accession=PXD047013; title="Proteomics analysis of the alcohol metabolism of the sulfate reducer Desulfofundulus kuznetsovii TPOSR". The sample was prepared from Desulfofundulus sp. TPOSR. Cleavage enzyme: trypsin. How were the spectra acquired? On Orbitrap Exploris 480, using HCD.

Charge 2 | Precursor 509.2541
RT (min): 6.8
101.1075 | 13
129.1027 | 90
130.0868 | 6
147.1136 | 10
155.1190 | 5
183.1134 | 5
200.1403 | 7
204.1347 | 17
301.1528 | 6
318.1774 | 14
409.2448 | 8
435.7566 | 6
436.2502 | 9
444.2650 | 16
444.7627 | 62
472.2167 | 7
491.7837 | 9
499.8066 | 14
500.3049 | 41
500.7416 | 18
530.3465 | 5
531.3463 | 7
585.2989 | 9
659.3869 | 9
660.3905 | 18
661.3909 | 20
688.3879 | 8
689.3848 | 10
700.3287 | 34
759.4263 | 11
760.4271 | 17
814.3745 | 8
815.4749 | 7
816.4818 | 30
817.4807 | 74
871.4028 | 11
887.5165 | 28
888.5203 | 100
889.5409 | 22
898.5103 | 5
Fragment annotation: {"y1": 147.11, "y2": 204.13, "y3": 318.18, "b4": 472.22, "b5": 585.30, "b6": 700.33, "b7": 814.37, "b8": 871.40, "y1-H2O": 129.10, "y1-NH3": 130.09, "y3-NH3": 301.15, "precursor-NH3^2": 500.74, "K immonium": 101.11}
Peptide candidates: {"GREELDNGK": "99%"}
Elemental formula: C40H68N14O17; Matched intensity: 30%; Cleavages seen: 5 of 8